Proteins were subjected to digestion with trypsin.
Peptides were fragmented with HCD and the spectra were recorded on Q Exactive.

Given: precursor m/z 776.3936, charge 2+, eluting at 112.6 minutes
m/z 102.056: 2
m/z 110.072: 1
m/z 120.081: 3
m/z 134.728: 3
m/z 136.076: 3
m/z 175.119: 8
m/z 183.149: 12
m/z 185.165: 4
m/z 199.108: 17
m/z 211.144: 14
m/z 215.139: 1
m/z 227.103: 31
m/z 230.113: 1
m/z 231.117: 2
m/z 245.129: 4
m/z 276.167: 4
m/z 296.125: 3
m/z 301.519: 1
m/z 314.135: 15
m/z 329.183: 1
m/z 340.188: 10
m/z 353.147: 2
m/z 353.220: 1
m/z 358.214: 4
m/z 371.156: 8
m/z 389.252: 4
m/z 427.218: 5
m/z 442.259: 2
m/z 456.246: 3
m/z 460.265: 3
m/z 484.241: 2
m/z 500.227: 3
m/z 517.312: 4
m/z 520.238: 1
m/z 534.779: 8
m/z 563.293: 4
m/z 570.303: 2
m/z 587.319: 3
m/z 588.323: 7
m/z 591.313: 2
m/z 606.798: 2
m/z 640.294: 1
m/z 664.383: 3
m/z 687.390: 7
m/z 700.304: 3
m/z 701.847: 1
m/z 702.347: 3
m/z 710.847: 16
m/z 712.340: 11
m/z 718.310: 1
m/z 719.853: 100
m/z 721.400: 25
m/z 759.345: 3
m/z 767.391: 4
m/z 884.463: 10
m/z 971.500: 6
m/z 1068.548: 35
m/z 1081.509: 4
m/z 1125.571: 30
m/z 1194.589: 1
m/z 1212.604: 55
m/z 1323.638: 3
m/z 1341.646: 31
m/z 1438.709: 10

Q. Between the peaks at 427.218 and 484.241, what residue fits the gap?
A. Gap: 57.023 | Match: glycine (G) | Residue mass: 57.021

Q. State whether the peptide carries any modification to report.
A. No, nothing to report.

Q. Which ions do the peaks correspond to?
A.
y13++	719.853
y11	1212.604
y9	1068.548
internal PE	227.103
y12	1341.646
y10	1125.571
y6	721.400
internal PE-CO	199.108
y13-H2O++	710.847
internal PES	314.135
b2	211.144
a2	183.149
y7	884.463
b3	340.188
y13	1438.709
internal PESG	371.156
y9++	534.779
y1	175.119
y8	971.500
b4	427.218
y2	276.167
precursor-H2O++	767.391
y4	517.312
y10++	563.293
y3	389.252
y12-H2O	1323.638
a5	456.246
internal PES-H2O	296.125
y5	664.383
imm. F	120.081
imm. Y	136.076
b5	484.241
imm. E	102.056
y11-H2O	1194.589
internal LT	215.139

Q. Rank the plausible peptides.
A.
1. IPESGPSYGFQLTR, probability 0.99